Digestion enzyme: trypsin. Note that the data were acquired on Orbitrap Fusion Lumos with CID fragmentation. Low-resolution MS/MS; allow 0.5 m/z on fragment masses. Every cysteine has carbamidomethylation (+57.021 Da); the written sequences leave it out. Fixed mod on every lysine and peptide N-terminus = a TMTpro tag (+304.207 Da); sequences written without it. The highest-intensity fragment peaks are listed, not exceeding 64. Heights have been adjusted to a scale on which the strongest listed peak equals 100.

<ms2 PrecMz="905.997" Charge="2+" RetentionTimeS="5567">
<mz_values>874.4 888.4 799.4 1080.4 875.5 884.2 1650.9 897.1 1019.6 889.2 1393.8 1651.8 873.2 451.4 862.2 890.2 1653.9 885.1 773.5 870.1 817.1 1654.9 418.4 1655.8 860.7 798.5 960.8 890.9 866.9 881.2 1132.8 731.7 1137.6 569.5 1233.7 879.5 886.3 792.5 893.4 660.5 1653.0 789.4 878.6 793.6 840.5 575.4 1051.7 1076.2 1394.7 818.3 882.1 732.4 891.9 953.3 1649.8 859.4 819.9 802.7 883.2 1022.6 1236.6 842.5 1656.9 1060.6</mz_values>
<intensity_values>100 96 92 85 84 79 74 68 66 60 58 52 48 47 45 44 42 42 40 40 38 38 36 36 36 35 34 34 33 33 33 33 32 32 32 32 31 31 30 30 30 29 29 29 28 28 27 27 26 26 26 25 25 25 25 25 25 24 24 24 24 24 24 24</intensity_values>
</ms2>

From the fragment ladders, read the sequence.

The precursor's neutral mass is 1809.979 Da, given m/z 905.997 and charge 2+.

y ladder, starting at 19.018 for water plus a proton, read from the C-terminus:
y? 575.4: +556.4 = a gap of unknown composition
y? 731.7: +156.3 = tentatively R, or G + V, order unknown
y? 859.4: +127.7 = Q
y? 1019.6: +160.2 = C(+57.02)
y? 1132.8: +113.2 = L/I
y? 1233.7: +100.9 = T
y? 1393.8: +160.1 = C(+57.02)
Spacing between the final y ion and MH+: 417.2 = L/I with the terminal +304.21

b ions: N-terminus first, starting mass one proton (1.007):
b1 418.4: +417.4 = L/I with the terminal +304.21
b? 792.5: +374.1 = a gap of unknown composition
b? 1080.4: +287.9 = tentatively C(+57.02) + Q, order unknown
b? 1137.6: +57.2 = G
b? 1236.6: +99.0 = V
The gap from the last b ion to the whole peptide (MH+, less water) is 556.4, which corresponds to a gap of unknown composition

Partial sequence: LCTLCQGV<gap 556.4>. L is written for L/I.

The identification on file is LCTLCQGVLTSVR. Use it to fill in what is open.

556.4 Da is LTSVR, whose residues add up to 556.333.
The peptide's calculated mass is 1809.977 Da.

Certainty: firm, 99%
Fragment annotation: 418.4 b1, 575.4 y5, 731.7 y7, 792.5 b4, 842.5 y8-NH3, 859.4 y8, 897.1 precursor-H2O++, 1019.6 y9, 1080.4 b6, 1132.8 y10, 1137.6 b7, 1233.7 y11, 1236.6 b8, 1393.8 y12, 1394.7 y12 iso1